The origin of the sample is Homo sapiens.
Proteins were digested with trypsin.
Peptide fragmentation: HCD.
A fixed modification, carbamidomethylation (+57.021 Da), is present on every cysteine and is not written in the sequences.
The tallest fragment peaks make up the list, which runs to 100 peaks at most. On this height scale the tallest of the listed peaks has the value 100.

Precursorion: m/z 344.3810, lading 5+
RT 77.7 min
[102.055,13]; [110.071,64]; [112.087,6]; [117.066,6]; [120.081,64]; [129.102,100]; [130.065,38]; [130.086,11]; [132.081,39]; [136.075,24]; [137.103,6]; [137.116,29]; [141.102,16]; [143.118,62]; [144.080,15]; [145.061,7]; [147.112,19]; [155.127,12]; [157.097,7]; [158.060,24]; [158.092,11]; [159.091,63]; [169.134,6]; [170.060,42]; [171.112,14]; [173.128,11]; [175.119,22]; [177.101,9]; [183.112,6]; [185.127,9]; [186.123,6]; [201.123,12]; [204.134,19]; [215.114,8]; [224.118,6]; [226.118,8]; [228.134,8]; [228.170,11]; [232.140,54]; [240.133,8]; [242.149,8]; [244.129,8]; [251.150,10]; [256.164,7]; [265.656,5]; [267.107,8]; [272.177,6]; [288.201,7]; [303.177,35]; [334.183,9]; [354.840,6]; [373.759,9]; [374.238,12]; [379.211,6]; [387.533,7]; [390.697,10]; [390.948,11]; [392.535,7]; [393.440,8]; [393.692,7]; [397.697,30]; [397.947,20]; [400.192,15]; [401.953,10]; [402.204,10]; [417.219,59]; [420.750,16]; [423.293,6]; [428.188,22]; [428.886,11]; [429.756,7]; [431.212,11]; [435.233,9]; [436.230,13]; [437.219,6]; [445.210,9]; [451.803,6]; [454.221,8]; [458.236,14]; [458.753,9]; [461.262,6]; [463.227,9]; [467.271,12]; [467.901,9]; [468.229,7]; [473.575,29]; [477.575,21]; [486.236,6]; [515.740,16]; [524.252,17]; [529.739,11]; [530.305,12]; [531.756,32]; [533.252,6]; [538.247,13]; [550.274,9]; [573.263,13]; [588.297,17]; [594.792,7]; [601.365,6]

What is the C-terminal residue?
Arginine [R].

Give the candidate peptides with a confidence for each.
#1 IWDKLHEEHINAGR: 0.99

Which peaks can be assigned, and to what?
102.055 [imm. E] | 110.071 [imm. H] | 112.087 [imm. R-NH3] | 158.092 [y_1-NH3] | 159.091 [imm. W] | 175.119 [y_1] | 215.114 [y_2-NH3] | 232.140 [y_2] | 265.656 [y_5++] | 272.177 [a_2] | 303.177 [y_3] | 334.183 [y_6++] | 354.840 [y_9+++] | 392.535 [y_10+++] | 400.192 [y_4-NH3] | 417.219 [y_4] | 435.233 [y_11+++] | 436.230 [internal-HINA] | 454.221 [y_8-H2O++] | 463.227 [y_8++] | 473.575 [y_12+++] | 530.305 [y_5] | 531.756 [y_9++] | 588.297 [y_10++] | 594.792 [b_9++]